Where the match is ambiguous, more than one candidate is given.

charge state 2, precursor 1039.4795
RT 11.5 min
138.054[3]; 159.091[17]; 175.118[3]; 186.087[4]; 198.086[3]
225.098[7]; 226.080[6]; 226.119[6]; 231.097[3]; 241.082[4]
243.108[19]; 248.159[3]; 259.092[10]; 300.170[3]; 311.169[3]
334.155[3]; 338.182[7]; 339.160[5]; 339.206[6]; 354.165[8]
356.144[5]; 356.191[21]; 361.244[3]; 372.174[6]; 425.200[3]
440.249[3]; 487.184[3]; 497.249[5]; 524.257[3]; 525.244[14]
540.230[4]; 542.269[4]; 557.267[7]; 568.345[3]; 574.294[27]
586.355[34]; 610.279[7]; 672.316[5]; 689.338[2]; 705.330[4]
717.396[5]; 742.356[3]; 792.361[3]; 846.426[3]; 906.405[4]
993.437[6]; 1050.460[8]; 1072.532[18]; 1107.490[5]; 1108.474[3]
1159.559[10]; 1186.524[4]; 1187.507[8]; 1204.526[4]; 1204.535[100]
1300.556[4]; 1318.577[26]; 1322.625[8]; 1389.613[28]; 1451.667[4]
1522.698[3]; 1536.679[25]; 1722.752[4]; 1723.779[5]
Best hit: QNLWFANPGGSNSMPSQSR
ID confidence: confident
Elemental formula: C88H132N28O29S | Matched intensity: 66% | Bonds covered: 14 of 18 | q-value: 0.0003 | Neutral mass: 2076.944 Da
Peak assignments:
159.09 → imm. W
175.12 → y1
186.09 → internal AN
225.10 → b2-18
226.08 → b2-17
243.11 → b2
300.17 → internal LW
334.16 → internal WF
338.18 → b3-18
356.19 → b3
524.26 → b4-18
525.24 → b4-17
542.27 → b4
557.27 → y5-17
574.29 → y5
672.32 → b5-17
689.34 → b5
705.33 → y6
792.36 → y7
906.41 → y8
993.44 → y9
1050.46 → y10
1107.49 → y11
1186.52 → y12-18
1187.51 → y12-17
1204.54 → y12
1300.56 → y13-18
1318.58 → y13
1389.61 → y14
1536.68 → y15
1722.75 → y16

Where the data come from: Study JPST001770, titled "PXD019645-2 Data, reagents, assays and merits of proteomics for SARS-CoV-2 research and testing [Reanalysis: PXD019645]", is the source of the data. Digestion protease: trypsin. The data come from Orbitrap Fusion Lumos.